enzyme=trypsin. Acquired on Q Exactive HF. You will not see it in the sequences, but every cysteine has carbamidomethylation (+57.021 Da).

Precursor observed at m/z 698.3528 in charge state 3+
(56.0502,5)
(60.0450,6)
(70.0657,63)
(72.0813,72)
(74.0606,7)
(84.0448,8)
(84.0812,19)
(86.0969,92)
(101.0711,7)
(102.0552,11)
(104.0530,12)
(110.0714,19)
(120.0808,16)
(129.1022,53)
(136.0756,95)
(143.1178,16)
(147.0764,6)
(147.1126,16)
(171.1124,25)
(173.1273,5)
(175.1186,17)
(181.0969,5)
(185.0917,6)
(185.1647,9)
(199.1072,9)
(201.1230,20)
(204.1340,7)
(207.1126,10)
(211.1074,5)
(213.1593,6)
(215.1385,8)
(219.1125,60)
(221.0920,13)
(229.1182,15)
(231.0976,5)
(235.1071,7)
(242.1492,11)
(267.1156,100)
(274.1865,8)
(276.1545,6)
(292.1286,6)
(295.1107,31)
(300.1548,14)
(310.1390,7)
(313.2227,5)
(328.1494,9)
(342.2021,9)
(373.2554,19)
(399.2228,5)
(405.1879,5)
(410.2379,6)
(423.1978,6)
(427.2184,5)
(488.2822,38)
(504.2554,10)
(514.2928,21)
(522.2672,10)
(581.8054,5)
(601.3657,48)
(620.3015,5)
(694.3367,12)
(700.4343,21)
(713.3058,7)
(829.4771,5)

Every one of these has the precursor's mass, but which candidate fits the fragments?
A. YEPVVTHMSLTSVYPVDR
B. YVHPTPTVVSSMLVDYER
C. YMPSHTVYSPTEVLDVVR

C, which is YMPSHTVYSPTEVLDVVR. Matches (b and y ions) = 1 for A, 1 for B and 9 for C.

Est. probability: 0.99
Fragment assignments: 267.1156 (a2+) | 136.0756 (Imm-Y) | 86.0969 (Imm-L/I) | 72.0813 (Imm-V) | 70.0657 (Imm-P) | 601.3657 (y5+) | 488.2822 (y4+) | 295.1107 (b2+) | 171.1124 (int PT-CO) | 514.2928 (y9++) | 700.4343 (y6+) | 201.1230 (int TV) | 373.2554 (y3+) | 110.0714 (Imm-H) | 175.1186 (y1+) | 229.1182 (int EV) | 104.0530 (Imm-M) | 102.0552 (Imm-E) | 522.2672 (int PSHTV) | 199.1072 (int PT) | 185.1647 (int VL-CO) | 342.2021 (int EVL) | 328.1494 (int PTE) | 84.0448 (Imm-E-H2O) | 274.1865 (y2+) | 310.1390 (int PTE-H2O) | 74.0606 (Imm-T) | 185.0917 (int PS) | 423.1978 (int PSHT) | 60.0450 (Imm-S) | 213.1593 (int VL) | 829.4771 (y7+) | 181.0969 (int PT-H2O) | 173.1273 (int TV-CO) | 211.1074 (int EV-H2O) | 427.2184 (int PTEV) | 231.0976 (int TE)